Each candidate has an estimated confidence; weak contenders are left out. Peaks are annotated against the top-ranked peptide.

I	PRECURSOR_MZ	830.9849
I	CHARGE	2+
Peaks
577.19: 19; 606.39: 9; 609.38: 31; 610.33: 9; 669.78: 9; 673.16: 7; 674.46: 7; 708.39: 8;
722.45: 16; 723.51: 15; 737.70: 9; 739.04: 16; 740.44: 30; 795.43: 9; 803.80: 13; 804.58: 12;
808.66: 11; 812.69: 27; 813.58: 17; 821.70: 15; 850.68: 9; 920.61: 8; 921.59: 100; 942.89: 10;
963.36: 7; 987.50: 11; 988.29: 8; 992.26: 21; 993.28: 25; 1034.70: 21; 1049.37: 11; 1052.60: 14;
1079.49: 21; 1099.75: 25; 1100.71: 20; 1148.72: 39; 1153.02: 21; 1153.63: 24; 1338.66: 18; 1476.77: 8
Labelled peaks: 921.59 y8, 1148.72 y10, 609.38 b6-H2O, 740.44 b7, 1034.70 y9, 739.04 y13²⁺, 722.45 b7-H2O, 795.43 y14²⁺
Hits:
#1 AIQSLNLPQADVIIR(+10) | 99%
PTMs: a heavy SILAC label on R15
Chemical formula: C67[13C]6H127N17[15N]4O22
Monoisotopic mass: 1659.9547 Da
Precursor error: +0.3 ppm
Intensity explained: 37%
Backbone bonds with an ion: 5 of 14
Protein match: Chromosome partioning ParB family protein (NWMN_2609, A0A0H3KJC5)
Position in protein: 90-104
Organism: Staphylococcus aureus
Observed mass: 1659.955 Da

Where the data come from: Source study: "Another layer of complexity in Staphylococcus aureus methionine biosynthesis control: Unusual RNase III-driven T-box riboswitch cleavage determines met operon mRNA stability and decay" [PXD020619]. The sample was obtained from Staphylococcus aureus subsp. aureus str. Newman. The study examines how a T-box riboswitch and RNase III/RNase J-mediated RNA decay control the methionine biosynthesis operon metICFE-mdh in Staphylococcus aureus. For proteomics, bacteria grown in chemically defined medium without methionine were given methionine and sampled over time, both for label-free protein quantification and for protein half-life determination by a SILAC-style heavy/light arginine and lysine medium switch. Recorded for this sample: strain: Newman; material: cells; medium: chemically defined medium without methionine; treatment: methionine addition after methionine deprivation; dose: 10 mM methionine. Digested with trypsin. The fragment scans are low resolution (about ±0.5 m/z).